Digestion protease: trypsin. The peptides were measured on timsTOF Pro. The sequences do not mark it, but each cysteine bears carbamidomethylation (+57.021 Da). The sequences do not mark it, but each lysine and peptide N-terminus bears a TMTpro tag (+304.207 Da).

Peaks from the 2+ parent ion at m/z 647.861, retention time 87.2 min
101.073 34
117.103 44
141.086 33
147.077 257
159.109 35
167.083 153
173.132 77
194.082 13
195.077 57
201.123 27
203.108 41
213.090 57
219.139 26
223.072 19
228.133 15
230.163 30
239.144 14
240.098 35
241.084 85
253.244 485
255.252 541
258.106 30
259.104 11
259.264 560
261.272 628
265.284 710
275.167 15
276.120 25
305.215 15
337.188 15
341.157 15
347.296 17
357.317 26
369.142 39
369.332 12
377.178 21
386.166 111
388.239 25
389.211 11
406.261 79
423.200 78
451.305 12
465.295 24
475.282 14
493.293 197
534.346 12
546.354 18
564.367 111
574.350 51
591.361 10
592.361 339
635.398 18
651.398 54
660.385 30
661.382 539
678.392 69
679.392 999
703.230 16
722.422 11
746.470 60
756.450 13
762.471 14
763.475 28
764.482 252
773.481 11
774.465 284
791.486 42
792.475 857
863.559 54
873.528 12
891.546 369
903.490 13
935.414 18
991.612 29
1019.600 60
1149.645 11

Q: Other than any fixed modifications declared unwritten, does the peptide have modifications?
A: Negative.

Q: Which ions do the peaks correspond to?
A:
147.077 → y1+ +Q
276.120 → y2+ +E
406.261 → b1+ +T
493.293 → b2+ +S
592.361 → b3+ +V
679.392 → b4+ +S
792.475 → b5+ +L
891.546 → b6+ +V
1019.600 → b7+ +Q
258.106 → y2-H2O+
386.166 → y3-H2O+
475.282 → b2-H2O+
574.350 → b3-H2O+
661.382 → b4-H2O+
774.465 → b5-H2O+
873.528 → b6-H2O+
465.295 → a2+
564.367 → a3+
651.398 → a4+
764.482 → a5+
991.612 → a7+
201.123 → internal SL
228.133 → internal VQ
305.215 → cleaved tag

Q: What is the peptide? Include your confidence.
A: TSVSLVQEQ
Estimated confidence: firm, 99%

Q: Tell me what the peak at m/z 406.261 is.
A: Peak m/z 406.261 -> b1+: the first residue (T), charge 1+.

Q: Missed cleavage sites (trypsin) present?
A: There are none.

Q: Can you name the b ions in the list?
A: b1, b2, b3, b4, b5, b6 and b7.

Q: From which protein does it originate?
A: Pyridoxal phosphate homeostasis protein (PROSC, A0A8C2MKE9), residues 298 to 306; the same sequence is also encoded elsewhere (other genes: 1).